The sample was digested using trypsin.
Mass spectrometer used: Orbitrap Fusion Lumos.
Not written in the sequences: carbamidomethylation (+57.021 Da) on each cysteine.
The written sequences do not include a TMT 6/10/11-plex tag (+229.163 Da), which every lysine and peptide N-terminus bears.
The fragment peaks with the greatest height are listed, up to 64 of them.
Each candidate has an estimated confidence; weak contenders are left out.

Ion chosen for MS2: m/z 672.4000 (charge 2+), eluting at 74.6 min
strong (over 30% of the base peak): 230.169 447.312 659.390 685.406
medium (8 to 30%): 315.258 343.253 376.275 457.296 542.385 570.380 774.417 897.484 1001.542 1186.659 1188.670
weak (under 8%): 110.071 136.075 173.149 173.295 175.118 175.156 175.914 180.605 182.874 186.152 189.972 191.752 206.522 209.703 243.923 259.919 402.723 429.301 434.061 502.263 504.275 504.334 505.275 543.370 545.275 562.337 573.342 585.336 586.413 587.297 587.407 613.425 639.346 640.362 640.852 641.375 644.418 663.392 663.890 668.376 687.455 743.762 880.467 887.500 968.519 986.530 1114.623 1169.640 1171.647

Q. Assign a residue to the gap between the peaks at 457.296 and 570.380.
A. Between the peaks lies a gap of 113.084, matching leucine or isoleucine (L/I), for which the residue mass is 113.084.

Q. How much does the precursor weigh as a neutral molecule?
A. M = (m/z − 1.00728) × 2 = 1342.785 Da.

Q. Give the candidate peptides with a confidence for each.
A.
1. LNIDPDAK, 0.99

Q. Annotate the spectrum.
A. 376.275 (y1), 447.312 (y2), 562.337 (y3), 659.390 (y4), 774.417 (y5), 887.500 (y6), 1001.542 (y7), 343.253 (b1), 457.296 (b2), 570.380 (b3), 685.406 (b4), 897.484 (b6), 968.519 (b7), 641.375 (y4-H2O), 668.376 (b4-NH3), 880.467 (b6-NH3), 315.258 (a1), 429.301 (a2), 542.385 (a3), 663.392 (precursor-H2O++), 663.890 (precursor-NH3++), 230.169 (whole tag)

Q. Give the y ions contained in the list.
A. y1, y2, y3, y4, y5, y6 and y7.

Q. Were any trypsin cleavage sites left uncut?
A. Missed sites: 0.

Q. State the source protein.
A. Histidine kinase/HSP90-like ATPase domain-containing protein (HSP90B1, A0ABI7Y6V5), residues 663 to 670.

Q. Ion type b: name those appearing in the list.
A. b1, b2, b3, b4, b6 and b7.